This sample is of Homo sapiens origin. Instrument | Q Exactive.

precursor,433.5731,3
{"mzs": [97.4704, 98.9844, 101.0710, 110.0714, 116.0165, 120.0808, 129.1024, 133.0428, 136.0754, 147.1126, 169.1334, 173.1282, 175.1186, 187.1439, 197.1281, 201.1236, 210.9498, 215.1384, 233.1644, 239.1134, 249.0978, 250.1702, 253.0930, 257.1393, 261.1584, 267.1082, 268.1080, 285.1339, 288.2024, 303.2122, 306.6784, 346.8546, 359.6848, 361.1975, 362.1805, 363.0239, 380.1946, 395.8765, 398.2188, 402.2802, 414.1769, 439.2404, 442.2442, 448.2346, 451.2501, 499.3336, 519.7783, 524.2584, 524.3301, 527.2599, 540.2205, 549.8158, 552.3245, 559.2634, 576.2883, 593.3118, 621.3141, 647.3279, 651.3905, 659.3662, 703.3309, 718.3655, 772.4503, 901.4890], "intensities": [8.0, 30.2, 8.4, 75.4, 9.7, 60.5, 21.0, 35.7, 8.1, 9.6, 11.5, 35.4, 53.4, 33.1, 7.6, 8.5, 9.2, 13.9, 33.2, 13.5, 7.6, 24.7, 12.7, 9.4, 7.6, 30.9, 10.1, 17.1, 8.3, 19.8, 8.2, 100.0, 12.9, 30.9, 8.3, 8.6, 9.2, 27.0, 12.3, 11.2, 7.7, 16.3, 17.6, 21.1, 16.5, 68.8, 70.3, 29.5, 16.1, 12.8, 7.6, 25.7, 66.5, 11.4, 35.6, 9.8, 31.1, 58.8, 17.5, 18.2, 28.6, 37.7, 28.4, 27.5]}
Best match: LFHELC[Carbamidomethyl]PVKR (99%)
Intensity explained: 49%
Protein: DnaJ homolog subfamily C member 16 (DNAJC16, Q9Y2G8)
Protein positions: 370-379
Organism: Homo sapiens
Precursor neutral mass: 1297.697 Da
Order taken from the database: none
Fragment matches:
346.8546	y8^3
110.0714	imm(H)
519.7783	y8^2
499.3336	y4
120.0808	imm(F)
175.1186	y1
133.0428	imm(C(cam))
233.1644	a2
772.4503	y6
901.4890	y7
395.8765	y9^3
250.1702	y4^2
303.2122	y2
659.3662	y5
442.2442	y7-18^2
451.2501	y7^2
527.2599	b4
398.2188	b3
402.2802	y3
593.3118	y9^2
380.1946	internal HEL
362.1805	internal HEL-18
414.1769	internal FHE
261.1584	b2
540.2205	internal HELC[Carbamidomethyl]